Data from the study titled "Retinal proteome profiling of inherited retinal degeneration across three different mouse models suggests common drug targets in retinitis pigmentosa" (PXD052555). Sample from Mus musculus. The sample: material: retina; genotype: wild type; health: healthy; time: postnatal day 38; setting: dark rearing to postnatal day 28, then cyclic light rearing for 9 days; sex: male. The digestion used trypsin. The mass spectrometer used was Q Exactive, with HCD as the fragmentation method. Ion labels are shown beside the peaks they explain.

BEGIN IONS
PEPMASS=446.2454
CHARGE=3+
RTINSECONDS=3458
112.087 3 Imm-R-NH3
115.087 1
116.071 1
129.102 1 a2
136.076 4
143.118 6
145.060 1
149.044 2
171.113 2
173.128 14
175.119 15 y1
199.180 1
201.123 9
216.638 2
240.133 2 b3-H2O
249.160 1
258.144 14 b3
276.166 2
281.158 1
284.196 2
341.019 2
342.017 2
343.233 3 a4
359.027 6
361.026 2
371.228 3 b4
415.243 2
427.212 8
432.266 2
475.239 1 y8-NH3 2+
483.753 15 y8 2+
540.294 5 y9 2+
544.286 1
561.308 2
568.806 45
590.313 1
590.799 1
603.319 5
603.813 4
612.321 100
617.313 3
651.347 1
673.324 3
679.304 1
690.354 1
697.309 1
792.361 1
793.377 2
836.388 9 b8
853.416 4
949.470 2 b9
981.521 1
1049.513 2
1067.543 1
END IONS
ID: VGTLSFC[Carbamidomethyl]ALGRR (confidence 55%); or VTGLSFC[Carbamidomethyl]ALGRR (confidence 25%)
The peaks leave doubt about the order of one residue pair.
Precursor neutral mass: 1335.714 Da